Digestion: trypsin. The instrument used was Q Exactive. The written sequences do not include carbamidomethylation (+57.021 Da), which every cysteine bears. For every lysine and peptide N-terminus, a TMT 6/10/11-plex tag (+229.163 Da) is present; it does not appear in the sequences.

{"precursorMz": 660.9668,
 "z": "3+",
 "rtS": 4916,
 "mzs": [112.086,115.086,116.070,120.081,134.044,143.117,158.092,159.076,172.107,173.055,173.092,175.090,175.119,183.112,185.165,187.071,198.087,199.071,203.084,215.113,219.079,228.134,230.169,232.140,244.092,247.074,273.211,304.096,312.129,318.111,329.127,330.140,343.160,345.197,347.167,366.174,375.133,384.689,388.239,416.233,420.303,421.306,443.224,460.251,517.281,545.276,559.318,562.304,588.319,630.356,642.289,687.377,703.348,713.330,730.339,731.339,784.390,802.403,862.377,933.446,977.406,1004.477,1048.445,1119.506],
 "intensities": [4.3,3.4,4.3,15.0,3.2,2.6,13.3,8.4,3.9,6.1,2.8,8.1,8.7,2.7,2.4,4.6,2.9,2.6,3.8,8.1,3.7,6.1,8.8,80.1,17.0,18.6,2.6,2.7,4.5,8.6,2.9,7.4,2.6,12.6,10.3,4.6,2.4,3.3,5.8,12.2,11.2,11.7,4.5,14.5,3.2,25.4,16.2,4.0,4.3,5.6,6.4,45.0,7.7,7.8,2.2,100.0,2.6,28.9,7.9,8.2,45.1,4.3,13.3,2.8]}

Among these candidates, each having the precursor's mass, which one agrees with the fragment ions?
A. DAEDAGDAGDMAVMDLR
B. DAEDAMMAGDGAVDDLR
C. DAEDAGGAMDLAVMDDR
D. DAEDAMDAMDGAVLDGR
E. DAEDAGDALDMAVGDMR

Answer D: DAEDAMDAMDGAVLDGR.

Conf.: near certain, 99%
Explained peaks: 112.086: R-NH3 immonium | 158.092: y1-NH3+ | 159.076: internal-DA-CO | 173.055: internal-DG | 175.090: internal-AM-CO | 175.119: y1+ | 187.071: internal-DA | 203.084: internal-AM | 215.113: y2-NH3+ | 219.079: internal-MD-CO | 228.134: internal-GAV | 230.169: whole tag | 232.140: y2+ | 244.092: internal-DGA | 247.074: internal-MD | 304.096: internal-MDG | 318.111: internal-DAM | 330.140: y3-NH3+ | 343.160: internal-DGAV | 345.197: b1+ | 347.167: y3+ | 375.133: internal-AMDG | 388.239: a2+ | 416.233: b2+ | 443.224: y4-NH3+ | 460.251: y4+ | 517.281: a3+ | 545.276: b3+ | 559.318: y5+ | 630.356: y6+ | 642.289: b4-H2O+ | 687.377: y7+ | 703.348: a5+ | 713.330: b5-H2O+ | 731.339: b5+ | 784.390: y8-H2O+ | 802.403: y8+ | 862.377: b6+ | 933.446: y9+ | 977.406: b7+ | 1004.477: y10+ | 1048.445: b8+ | 1119.506: y11+